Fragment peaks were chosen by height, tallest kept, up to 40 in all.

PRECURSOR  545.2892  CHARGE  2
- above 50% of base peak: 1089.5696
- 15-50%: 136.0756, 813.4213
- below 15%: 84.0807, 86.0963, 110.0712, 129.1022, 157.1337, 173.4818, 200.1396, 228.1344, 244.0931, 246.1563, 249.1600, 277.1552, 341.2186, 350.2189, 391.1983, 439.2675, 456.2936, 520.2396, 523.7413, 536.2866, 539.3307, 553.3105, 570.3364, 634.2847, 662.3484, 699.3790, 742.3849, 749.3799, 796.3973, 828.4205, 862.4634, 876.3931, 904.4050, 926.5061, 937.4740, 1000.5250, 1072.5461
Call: YLNENPLRA [99%]
Elemental formula: C48H76N14O15
Theoretical neutral mass: 1088.5615 Da
Matched intensity: 79%
Cleavages seen: 7 of 8
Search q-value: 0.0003
Order not fixed by the main ion series: P6-L7
Annotated peaks:
Imm-L/I: 86.10
Imm-Y: 136.08
NE internal: 244.09
y2: 246.16
a2: 249.16
b2: 277.16
b3: 391.20
y4-NH3: 439.27
y4: 456.29
b4: 520.24
prec-H2O^2: 536.29
y5-NH3: 553.31
y5: 570.34
b5: 634.28
y6: 699.38
y7-NH3: 796.40
y7: 813.42
y8: 926.51
b8: 1000.53
prec: 1089.57
Probable co-eluting peptide: NLISSGIRET [z=2] - b2 228.13, b3 341.22, y6 662.35, y7 749.38, y8 862.46

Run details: Source organism: Homo sapiens. Sample conditions: run type: fraction series; strain: SK-N-MC expressing HLA-A*02:01; material: cells; health: Ewing sarcoma; treatment: untreated; extract: HLA class I peptides (bb7.2 immunoprecipitation); fraction: 7. Was there a digestion step? No, the peptides were measured without protease treatment. The experiment used Orbitrap Fusion as its mass spectrometer.